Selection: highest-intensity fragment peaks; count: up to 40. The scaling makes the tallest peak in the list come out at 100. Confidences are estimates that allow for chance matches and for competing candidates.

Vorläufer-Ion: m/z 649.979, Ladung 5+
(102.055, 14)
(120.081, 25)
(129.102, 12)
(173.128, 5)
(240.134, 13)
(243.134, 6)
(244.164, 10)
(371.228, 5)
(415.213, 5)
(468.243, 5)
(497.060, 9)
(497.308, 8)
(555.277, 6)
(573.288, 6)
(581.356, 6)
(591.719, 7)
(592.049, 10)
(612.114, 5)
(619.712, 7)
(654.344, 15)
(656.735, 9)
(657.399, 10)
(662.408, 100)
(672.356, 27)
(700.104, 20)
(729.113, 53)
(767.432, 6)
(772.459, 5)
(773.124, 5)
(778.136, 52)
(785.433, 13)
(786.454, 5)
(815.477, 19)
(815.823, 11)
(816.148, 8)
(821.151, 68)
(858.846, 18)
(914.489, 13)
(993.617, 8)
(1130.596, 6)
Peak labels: 244.16 is y2 +PK, 591.72 is y15+++, 662.41 is y17+++ +PD, 700.10 is y18+++ +I, 729.11 is y19+++ +S, 778.14 is y20+++ +F, 821.15 is y21+++ +E, 858.85 is y22+++ +I, 371.23 is b3 +EKL, 573.29 is b5 +DS, 672.36 is b6 +V, 785.43 is b7 +I, 914.49 is b8 +E, 129.10 is y1-H2O, 240.13 is b2-H2O, 468.24 is b4-H2O, 555.28 is b5-H2O, 654.34 is b6-H2O, 767.43 is b7-H2O, 102.06 is a1, 243.13 is int(IE), 120.08 is immonium F, 592.05 is y15+++ M+1
Potential peptides:
  EKLDSVIEFSIPDSLLIRRITGRLIHPK - fairly confident, 90%
Formula: C147H249N41O41 | Observed mass: 3244.859 Da

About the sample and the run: The sample comes from Homo sapiens. Enzyme used for proteolysis: trypsin. Fragmentation technique: HCD.